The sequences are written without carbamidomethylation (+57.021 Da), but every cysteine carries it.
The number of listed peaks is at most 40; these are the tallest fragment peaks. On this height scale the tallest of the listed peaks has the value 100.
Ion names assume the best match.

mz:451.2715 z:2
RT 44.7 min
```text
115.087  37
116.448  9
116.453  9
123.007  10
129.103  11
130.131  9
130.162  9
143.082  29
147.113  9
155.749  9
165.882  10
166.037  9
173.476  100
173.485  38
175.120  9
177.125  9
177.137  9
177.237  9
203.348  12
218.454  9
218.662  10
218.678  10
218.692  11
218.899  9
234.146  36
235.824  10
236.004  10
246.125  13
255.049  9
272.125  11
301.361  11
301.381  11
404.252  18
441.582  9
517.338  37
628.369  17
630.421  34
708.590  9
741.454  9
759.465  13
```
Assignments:
147.11 → y1
234.15 → y2
404.25 → y4
517.34 → y5
630.42 → y6
759.47 → y7
143.08 → b2
272.13 → b3
129.10 → y1-H2O
741.45 → y7-H2O
115.09 → a2
What it could be: {"AAELLGISK": 0.99}
Modifications: none
Formula: C40H72N10O13
Calculated monoisotopic mass: 900.5280 Da
Mass error: +0.5 ppm
Explained intensity: 38%
Cleavages seen: 6 of 8
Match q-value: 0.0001
Neutral mass: 900.528 Da
Residues whose order the peaks leave open: G6-I7

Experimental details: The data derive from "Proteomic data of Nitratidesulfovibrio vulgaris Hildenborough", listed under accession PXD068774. Sample: Nitratidesulfovibrio vulgaris str. Hildenborough. Sample conditions: strain: Hildenborough DSM 644; material: whole cell pellet; treatment: no sulfamethoxazole; dose: 0 µM; medium: hydrogen, acetate, sulfate; time: day 31, late stationary phase; extract: tryptic digest of crude extract. Digestion: trypsin. The fragmentation method was HCD, and the measurements were made on Orbitrap Fusion.